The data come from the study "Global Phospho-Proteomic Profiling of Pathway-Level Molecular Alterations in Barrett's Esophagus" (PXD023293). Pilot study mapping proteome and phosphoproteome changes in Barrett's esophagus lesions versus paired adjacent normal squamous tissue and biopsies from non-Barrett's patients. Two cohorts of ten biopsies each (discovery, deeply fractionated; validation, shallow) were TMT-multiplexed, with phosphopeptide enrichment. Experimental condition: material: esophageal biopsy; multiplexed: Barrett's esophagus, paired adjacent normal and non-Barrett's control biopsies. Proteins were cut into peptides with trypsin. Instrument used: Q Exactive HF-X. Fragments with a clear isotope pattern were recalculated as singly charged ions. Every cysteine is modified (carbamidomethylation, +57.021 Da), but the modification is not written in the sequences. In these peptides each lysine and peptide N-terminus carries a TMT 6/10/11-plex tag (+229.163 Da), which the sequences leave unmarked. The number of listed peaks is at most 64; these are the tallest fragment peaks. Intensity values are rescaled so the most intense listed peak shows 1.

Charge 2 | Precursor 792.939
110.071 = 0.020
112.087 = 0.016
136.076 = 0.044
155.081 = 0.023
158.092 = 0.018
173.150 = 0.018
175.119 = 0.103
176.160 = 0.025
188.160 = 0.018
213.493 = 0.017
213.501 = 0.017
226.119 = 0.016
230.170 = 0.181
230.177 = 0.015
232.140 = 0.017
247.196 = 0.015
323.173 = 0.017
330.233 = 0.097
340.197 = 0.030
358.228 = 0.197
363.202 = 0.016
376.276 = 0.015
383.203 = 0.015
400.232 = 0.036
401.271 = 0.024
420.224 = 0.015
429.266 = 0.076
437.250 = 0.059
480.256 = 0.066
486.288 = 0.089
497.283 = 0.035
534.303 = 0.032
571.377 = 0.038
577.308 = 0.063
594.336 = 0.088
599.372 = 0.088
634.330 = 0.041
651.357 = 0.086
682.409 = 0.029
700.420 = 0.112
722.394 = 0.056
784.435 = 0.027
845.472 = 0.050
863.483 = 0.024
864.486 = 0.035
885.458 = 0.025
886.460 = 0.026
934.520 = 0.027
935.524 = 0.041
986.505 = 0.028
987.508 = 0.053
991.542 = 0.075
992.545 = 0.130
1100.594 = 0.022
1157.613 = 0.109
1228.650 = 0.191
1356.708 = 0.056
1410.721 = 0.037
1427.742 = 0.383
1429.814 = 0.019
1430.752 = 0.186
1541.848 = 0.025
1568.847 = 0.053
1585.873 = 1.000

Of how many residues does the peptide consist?
Length: 14 residues.

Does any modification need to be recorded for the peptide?
The answer is no.

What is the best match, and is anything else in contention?
QAGLTYAGPPPAGR
Confidence: very strong

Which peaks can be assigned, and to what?
112.087 is immonium R-NH3, 136.076 is immonium Y, 158.092 is y1-NH3, 175.119 is y1, 226.119 is internal AGP, 230.170 is whole tag, 232.140 is y2, 323.173 is internal AGPP, 330.233 is a1, 358.228 is b1, 363.202 is internal PPPA, 383.203 is y4-NH3, 400.232 is y4, 401.271 is a2, 420.224 is internal PPPAG, 429.266 is b2, 480.256 is y5-NH3, 486.288 is b3, 497.283 is y5, 571.377 is a4, 577.308 is y6-NH3, 594.336 is y6, 599.372 is b4, 634.330 is y7-NH3, 651.357 is y7, 682.409 is b5-H2O, 700.420 is b5, 722.394 is y8, 845.472 is b6-H2O, 863.483 is b6, 885.458 is y9, 886.460 is y9 isotope, 934.520 is b7, 986.505 is y10, 991.542 is b8